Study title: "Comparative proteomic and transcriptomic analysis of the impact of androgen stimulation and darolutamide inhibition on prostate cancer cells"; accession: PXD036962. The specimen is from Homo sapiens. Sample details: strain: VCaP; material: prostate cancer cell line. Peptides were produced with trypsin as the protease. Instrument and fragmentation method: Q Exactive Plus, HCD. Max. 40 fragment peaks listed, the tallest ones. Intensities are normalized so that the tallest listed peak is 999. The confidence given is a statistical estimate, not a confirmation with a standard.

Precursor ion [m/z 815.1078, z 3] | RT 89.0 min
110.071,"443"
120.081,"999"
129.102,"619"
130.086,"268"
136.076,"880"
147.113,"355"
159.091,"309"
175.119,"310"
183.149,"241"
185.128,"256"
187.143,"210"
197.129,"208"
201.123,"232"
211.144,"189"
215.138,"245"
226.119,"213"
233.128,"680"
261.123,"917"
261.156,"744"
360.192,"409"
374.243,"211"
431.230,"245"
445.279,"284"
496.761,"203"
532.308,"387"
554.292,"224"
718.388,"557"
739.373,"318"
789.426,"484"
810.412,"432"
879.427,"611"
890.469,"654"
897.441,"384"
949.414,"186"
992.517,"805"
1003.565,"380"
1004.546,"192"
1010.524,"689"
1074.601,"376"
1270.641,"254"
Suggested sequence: SLTHTQAASLPYVALTAWSAINK
ID confidence: 99%
Close rivals: none
Mods: none
Molecular formula: C111H175N29O33
Theoretical neutral mass: 2442.2907 Da
Error: +4.4 ppm
Explained intensity: 89%
Backbone bonds with an ion: 17 of 22
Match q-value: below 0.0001
From protein: NAD(P)H oxidoreductase RTN4IP1, mitochondrial (RTN4IP1, Q8WWV3)
Taxon: Homo sapiens
Fragment annotation: 110.071: imm(H), 129.102: y1-H2O, 130.086: y1-NH3, 136.076: imm(Y), 147.113: y1, 159.091: imm(W), 183.149: internal-LP-CO, 185.128: internal-AL, 187.143: internal-LT-CO, 197.129: internal-LT-H2O, 201.123: b2, 211.144: internal-LP, 215.138: internal-LT, 233.128: internal-PY-CO, 261.123: internal-PY, 261.156: y2, 360.192: internal-PYV, 374.243: y3, 431.230: internal-PYVA, 445.279: y4, 496.761: b10-H2O++, 532.308: y5, 554.292: b11++, 718.388: y6, 739.373: b7, 789.426: y7, 810.412: b8, 879.427: b9-H2O, 890.469: y8, 897.441: b9, 992.517: b10-H2O, 1003.565: y9, 1010.524: b10, 1074.601: y10, 1270.641: b12